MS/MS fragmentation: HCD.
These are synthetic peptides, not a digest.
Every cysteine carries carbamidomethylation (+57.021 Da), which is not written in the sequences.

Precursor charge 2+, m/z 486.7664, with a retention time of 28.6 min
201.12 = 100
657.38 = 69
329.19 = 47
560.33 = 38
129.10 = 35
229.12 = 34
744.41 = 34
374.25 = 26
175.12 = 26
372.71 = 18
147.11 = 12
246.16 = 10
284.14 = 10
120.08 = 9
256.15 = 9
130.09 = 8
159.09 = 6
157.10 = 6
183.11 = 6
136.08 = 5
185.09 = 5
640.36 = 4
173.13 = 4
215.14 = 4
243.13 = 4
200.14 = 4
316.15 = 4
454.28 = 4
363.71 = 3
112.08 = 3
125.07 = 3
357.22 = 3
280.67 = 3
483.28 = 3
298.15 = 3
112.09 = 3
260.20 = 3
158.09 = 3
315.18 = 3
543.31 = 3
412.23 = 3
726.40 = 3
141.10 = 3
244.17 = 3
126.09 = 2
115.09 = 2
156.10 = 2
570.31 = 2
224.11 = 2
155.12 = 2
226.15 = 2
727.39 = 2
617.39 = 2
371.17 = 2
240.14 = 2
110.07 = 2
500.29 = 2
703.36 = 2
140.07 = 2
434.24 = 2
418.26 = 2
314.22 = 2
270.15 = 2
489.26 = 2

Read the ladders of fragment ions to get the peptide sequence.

The neutral mass of the precursor (m/z 486.7664, 2+) is 971.518 Da.

Series: y; read from: C-terminus; start: water plus a proton (19.018):
y1 175.12: +156.10 = R
y2 246.16: +71.04 = A
y3 374.25: +128.09 = K
y4 560.33: +186.08 = W
y5 657.38: +97.05 = P
y6 744.41: +87.03 = S
Gap from the last y ion to MH+: 228.12 = a gap that could be D + L/I, or E + V

Reading the b ions from the N-terminus, with a proton (1.007) as the start:
b2 229.12: +228.11 = a gap that could be D + L/I, or E + V, or M + P
b3 316.15: +87.03 = S

Sequence with mass gaps: [228.11]SPWKAR.

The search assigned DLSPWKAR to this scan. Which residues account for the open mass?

228.11 = DL (calculated 228.111)
Whole peptide: calculated 971.519 Da, measured 971.518.

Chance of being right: 99%
Fragment ions:
201.12	a2
657.38	y5
329.19	y5++
560.33	y4
229.12	b2
744.41	y6
374.25	y3
175.12	y1
372.71	y6++
246.16	y2
284.14	internal-PW
256.15	internal-PW-CO
159.09	immonium W
157.10	internal-SP-CO
185.09	internal-SP
640.36	y5-NH3
200.14	internal-KA
316.15	b3
363.71	y6-H2O++
357.22	y3-NH3
280.67	y4++
112.09	immonium R-NH3
158.09	y1-NH3
315.18	internal-WK
543.31	y4-NH3
412.23	internal-PWK
726.40	y6-H2O
727.39	y6-NH3
371.17	internal-SPW